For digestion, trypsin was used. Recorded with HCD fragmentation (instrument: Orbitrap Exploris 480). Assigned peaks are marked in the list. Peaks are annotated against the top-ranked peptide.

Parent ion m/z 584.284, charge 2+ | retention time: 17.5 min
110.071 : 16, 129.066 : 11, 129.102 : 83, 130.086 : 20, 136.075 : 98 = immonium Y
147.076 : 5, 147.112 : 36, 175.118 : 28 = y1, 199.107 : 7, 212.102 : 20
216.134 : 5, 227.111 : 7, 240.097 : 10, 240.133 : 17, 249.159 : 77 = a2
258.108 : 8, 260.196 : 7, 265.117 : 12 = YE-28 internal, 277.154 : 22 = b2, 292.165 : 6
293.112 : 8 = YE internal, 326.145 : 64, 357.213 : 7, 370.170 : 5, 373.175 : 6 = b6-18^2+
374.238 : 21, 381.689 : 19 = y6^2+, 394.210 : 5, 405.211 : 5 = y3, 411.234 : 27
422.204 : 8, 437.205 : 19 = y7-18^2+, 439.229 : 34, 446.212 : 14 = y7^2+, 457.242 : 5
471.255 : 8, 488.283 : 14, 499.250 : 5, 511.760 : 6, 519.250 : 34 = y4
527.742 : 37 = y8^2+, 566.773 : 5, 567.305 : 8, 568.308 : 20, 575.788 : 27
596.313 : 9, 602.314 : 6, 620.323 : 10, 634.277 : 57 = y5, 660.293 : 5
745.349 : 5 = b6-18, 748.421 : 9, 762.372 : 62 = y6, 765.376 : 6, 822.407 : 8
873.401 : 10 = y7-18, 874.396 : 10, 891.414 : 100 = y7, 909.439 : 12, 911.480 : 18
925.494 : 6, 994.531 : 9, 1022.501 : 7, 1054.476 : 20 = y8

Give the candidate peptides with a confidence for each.
LYEKDNTER
Posterior probability: 99%
Runners-up: none found